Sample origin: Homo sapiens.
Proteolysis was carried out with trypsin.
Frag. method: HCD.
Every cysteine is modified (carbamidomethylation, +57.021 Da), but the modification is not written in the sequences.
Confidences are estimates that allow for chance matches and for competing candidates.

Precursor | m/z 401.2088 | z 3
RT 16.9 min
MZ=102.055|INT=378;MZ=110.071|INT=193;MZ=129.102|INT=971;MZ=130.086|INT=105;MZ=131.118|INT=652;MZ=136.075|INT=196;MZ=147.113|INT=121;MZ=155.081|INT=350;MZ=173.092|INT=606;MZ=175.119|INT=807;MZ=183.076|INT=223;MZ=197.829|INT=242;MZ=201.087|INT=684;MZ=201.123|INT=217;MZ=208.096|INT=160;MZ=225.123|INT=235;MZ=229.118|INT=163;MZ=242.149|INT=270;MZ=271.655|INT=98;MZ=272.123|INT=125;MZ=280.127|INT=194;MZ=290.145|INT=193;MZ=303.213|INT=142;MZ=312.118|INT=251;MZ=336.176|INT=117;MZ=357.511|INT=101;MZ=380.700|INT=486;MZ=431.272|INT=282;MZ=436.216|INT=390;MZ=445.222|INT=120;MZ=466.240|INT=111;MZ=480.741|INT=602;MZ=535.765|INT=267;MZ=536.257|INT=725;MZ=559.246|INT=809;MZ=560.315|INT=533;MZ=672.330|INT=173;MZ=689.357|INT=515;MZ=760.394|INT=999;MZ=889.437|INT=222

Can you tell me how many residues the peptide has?
10 residues long.

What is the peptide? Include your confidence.
LQAEAEEQKR [99%]

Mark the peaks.
| m/z | ion |
|---|---|
| 175.119 | y_1 |
| 303.213 | y_2 |
| 431.272 | y_3 |
| 560.315 | y_4 |
| 689.357 | y_5 |
| 760.394 | y_6 |
| 380.700 | y_6++ |
| 889.437 | y_7 |
| 445.222 | y_7++ |
| 480.741 | y_8++ |
| 242.149 | b_2 |
| 271.655 | y_4-H2O++ |
| 672.330 | y_5-NH3 |
| 336.176 | y_5-H2O++ |
| 436.216 | y_7-H2O++ |
| 535.765 | y_9-H2O++ |
| 536.257 | y_9-NH3++ |
| 225.123 | b_2-NH3 |
| 173.092 | internal AE-CO |
| 183.076 | internal AE-H2O |
| 201.087 | internal AE |
| 272.123 | internal AEA |
| 102.055 | immonium E |

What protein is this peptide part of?
LIM domain only protein 7 (LMO7, Q8WWI1), residues 1363 to 1372.

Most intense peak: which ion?
m/z 760.394 is identified as y_6, representing the last 6 residues (AEEQKR), charge 1+.

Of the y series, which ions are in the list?
y1, y2, y3, y4, y5, y6, y7 and y8.